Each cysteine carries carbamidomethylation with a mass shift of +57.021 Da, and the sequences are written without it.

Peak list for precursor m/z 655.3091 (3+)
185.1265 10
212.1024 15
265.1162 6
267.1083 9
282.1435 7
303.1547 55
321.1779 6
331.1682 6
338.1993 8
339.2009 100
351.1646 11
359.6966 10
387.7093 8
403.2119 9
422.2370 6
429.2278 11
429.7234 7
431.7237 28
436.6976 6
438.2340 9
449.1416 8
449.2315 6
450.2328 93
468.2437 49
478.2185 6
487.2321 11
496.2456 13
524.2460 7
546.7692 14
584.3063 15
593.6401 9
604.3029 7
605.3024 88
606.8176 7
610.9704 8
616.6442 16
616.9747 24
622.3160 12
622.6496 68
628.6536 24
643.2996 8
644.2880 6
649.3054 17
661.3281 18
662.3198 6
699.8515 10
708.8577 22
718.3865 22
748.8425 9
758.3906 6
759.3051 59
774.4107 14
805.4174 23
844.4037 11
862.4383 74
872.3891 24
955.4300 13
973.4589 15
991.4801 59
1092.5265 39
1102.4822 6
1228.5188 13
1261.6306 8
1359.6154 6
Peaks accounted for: y1 +R[Label:13C(6)15N(4)] 185.13, y3 +PG 339.20, y4 +E 468.24, y5 +H 605.30, y5^2 303.15, y6 +L 718.39, y6^2 359.70, y7 +S 805.42, y7^2 403.21, y8 +G 862.44, y8^2 431.72, y9 +E 991.48, y9^2 496.25, y10 +T 1092.53, y10^2 546.77, y13^2 +PNL 708.86, y14^2 +V 758.39, y16^3 +R[Label:13C(6)15N(4)]S[Phospho] 616.97, b2 +DR[Label:13C(6)15N(4)] 282.14, b3 +S[Phospho] 449.14, b6 +VPN 759.31, b7 +L 872.39, b7^2 436.70, b9 +TE 1102.48, b12 +GSL 1359.62, b13^2 +H 748.84, b2-NH3 265.12, b3-H3PO4 351.16, b4-H3PO4 450.23, b6-H3PO4 661.33, b6-H3PO4^2 331.17, b7-H3PO4 774.41, b7-H3PO4^2 387.71, b8-H2O 955.43, b8-H3PO4^2 438.23, b8-H2O^2 478.22, b11-H2O 1228.52, b12-H3PO4 1261.63, b13-H3PO4^2 699.85, a7 844.40, parent-H3PO4^3 622.65, parent-H2O^3 649.31, internal PN 212.10, internal HE 267.11, b6-H3PO4 iso1 662.32
Sequence: DR[Label:13C(6)15N(4)]S[Phospho]VPNLTEGSLHEPGR[Label:13C(6)15N(4)] [0.99]
Modified residues: a heavy SILAC label on R2, phosphorylation on S3 and a heavy SILAC label on R17
Calculated monoisotopic mass: 1962.9064 Da
Mass error: -0.5 ppm
From protein: Ankyrin repeat domain-containing protein 27 (ANKRD27, Q96NW4)
Residues: 960-976
Order not fixed by the main ion series: P5-N6, P15-G16

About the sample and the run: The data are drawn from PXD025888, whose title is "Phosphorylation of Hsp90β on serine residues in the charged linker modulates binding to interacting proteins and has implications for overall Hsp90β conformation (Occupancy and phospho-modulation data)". The analysed material came from Homo sapiens. Spectra from Orbitrap Fusion.